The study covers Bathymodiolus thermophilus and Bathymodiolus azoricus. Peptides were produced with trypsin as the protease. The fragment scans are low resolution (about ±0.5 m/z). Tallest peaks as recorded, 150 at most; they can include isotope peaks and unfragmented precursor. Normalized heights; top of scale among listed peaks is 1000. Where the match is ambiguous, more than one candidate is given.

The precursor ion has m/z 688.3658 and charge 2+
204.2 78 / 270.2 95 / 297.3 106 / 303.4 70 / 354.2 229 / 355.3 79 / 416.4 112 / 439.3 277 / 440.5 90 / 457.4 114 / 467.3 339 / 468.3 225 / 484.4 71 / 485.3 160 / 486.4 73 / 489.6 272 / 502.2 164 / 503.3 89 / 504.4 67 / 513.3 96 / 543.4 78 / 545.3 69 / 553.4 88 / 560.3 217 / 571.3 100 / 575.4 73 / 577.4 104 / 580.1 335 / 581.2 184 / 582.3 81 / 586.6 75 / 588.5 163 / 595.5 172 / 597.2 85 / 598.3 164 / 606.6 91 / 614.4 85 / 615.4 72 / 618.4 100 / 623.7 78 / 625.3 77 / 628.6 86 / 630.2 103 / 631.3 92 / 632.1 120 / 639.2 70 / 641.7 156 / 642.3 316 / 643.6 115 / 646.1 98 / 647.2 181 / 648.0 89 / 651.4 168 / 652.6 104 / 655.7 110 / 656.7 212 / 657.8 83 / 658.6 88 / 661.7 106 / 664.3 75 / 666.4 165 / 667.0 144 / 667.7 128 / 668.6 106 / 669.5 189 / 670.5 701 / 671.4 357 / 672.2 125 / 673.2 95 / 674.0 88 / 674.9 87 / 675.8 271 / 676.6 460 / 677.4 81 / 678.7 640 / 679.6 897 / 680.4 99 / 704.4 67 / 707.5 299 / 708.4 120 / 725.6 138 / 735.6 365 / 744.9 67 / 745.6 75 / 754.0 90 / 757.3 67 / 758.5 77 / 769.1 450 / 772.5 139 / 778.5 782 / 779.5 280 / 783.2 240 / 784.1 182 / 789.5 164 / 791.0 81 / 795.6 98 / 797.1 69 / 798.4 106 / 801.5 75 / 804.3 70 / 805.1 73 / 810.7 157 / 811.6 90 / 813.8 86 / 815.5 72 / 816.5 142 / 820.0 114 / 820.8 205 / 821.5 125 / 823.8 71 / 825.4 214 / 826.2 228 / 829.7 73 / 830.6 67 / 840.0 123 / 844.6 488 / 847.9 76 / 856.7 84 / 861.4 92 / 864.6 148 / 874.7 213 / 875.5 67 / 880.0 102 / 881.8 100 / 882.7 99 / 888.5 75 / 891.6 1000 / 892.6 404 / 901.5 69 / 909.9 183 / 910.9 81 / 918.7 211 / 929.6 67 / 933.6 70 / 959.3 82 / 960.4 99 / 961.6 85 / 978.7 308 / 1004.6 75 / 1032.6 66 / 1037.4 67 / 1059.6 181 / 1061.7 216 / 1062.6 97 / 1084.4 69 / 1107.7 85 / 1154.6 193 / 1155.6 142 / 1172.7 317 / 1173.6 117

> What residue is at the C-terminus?
Lysine [K].

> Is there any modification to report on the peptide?
Yes (oxidation on M8).

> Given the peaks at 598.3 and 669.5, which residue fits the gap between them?
Observed difference: 71.2. Matching residue: alanine (A). Residue mass: 71.0.

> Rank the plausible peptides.
EGQGIIAM[Oxidation]GSLVGK
Confidence: 0.99

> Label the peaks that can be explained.
891.6 y9
679.6 precursor-H2O^2
778.5 y8
892.6 y9 M+1
467.3 b5-H2O
1172.7 b12
707.5 y7
779.5 y8 M+1
354.2 b4-H2O or y7^2
560.3 y6
1061.7 y11
1154.6 b12-H2O
669.5 b7
651.4 b7-H2O
598.3 b6
485.3 b5
816.5 b8
708.4 y7 M+1
1173.6 b12 M+1
457.4 a5
416.4 y4
798.4 b8-H2O
297.3 b3-H2O
960.4 b10
1062.6 y11 M+1
204.2 y2
543.4 y6-NH3
1004.6 y10
303.4 y3

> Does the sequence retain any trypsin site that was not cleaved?
Zero.

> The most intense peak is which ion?
At m/z 891.6: y9, corresponding to the last 9 residues (IAMGSLVGK), charge 1+.

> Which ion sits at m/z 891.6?
The signal at m/z 891.6 is annotated y9: the last 9 residues (IAMGSLVGK), charge 1+.